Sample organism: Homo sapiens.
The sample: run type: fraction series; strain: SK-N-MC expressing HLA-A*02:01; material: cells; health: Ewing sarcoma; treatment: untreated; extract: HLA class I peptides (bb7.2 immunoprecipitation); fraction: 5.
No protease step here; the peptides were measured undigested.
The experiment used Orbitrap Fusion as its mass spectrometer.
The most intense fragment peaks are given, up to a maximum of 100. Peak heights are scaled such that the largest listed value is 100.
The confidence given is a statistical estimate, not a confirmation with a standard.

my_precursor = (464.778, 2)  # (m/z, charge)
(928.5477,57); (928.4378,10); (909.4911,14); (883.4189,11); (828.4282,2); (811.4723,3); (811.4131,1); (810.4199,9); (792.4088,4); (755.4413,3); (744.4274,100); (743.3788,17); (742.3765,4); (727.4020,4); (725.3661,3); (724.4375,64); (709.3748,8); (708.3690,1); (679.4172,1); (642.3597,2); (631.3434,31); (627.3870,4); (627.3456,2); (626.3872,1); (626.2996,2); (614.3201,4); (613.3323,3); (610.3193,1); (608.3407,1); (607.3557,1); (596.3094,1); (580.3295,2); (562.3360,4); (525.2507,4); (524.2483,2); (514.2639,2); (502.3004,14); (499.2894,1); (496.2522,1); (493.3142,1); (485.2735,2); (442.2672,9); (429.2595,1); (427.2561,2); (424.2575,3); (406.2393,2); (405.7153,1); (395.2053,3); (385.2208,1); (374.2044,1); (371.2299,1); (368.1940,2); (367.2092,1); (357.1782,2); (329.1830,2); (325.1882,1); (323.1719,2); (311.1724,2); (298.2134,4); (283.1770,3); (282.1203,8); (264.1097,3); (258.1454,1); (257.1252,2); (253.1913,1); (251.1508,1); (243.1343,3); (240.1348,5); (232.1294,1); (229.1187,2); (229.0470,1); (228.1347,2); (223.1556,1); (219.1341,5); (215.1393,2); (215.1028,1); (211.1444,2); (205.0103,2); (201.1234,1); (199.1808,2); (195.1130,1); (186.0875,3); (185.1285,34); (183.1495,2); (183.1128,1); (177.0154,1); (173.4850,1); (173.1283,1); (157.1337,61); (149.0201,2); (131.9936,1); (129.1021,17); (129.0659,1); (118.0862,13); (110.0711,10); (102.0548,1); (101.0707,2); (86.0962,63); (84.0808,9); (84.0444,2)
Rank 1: ALLEKAGQV
Estimated confidence: very high
Mods: none
Calculated monoisotopic mass: 927.5389 Da
Bonds covered: 7 of 8
Protein match: Tumor protein p53-inducible nuclear protein 2 (TP53INP2, Q8IXH6)
Position in protein: 161-169
Observed mass: 927.541 Da
Peak labels: [(84.0444, "imm(E-18)"), (84.0808, "imm(K-17)"), (86.0962, "imm(L/I)"), (101.0707, "imm(Q)"), (102.0548, "imm(E)"), (118.0862, "y1"), (129.0659, "int(AG)"), (157.1337, "a2"), (185.1285, "b2"), (186.0875, "int(GQ)"), (215.1393, "int(LE-28)"), (228.1347, "y2-18"), (229.1187, "y2-17"), (240.1348, "int(EK-18)"), (243.1343, "int(LE)"), (257.1252, "int(AGQ)"), (258.1454, "int(EK)"), (298.2134, "b3"), (311.1724, "int(EKA-18)"), (329.1830, "int(EKA)"), (357.1782, "y4-17"), (371.2299, "int(LEK)"), (374.2044, "y4"), (385.2208, "int(KAGQ)"), (406.2393, "b8^2+"), (427.2561, "b4"), (429.2595, "y8^2+"), (442.2672, "int(LEKA)"), (485.2735, "y5-17"), (502.3004, "y5"), (613.3323, "y6-18"), (614.3201, "y6-17"), (626.3872, "b6"), (631.3434, "y6"), (727.4020, "y7-17"), (744.4274, "y7"), (811.4723, "b8"), (928.5477, "prec")]